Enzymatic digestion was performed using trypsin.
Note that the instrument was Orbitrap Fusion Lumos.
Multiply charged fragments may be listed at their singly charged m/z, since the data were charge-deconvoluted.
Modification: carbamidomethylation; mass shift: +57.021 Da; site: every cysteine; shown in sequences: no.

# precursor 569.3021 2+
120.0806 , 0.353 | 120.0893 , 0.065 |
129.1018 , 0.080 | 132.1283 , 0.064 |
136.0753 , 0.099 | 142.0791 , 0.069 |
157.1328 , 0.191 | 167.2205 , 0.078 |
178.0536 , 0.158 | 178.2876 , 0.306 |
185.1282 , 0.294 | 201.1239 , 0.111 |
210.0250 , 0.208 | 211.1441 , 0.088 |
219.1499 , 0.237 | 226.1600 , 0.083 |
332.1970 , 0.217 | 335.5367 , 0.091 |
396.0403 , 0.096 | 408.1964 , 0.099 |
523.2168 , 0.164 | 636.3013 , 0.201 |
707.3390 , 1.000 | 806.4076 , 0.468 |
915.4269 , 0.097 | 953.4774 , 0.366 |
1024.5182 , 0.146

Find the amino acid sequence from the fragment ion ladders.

The precursor, m/z 569.3021 with charge state 2+, has neutral mass 1136.590 Da.

y series | from C-terminus | start H2O + H+ (19.018):
y 523.2168: +504.1990 = a gap that this step does not resolve
y 636.3013: +113.0845 = L/I
y 707.3390: +71.0377 = A
y 806.4076: +99.0686 = V
y 953.4774: +147.0698 = F
y 1024.5182: +71.0408 = A
MH+ minus the last y ion: 113.08 = L/I

b series | from N-terminus | start H+ (1.007):
b2 185.1282: +184.1209 = a gap that fits A + L/I (order open)
b3 332.1970: +147.0688 = F

These steps get as far as LAFVAL<gap 504.1990>, leaving the gaps open. L = Leu or Ile.

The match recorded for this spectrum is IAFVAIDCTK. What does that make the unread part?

DC(cam)TK accounts for the 504.1990 gap (calc. 504.200).
Its calculated mass is 1136.590 Da, and the precursor gives 1136.590.

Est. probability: 99%
Peak identities:
  523.2168 y4
  636.3013 y5
  707.3390 y6
  806.4076 y7
  953.4774 y8
  1024.5182 y9
  185.1282 b2
  332.1970 b3
  129.1018 y1-H2O
  157.1328 a2
  120.0806 F immonium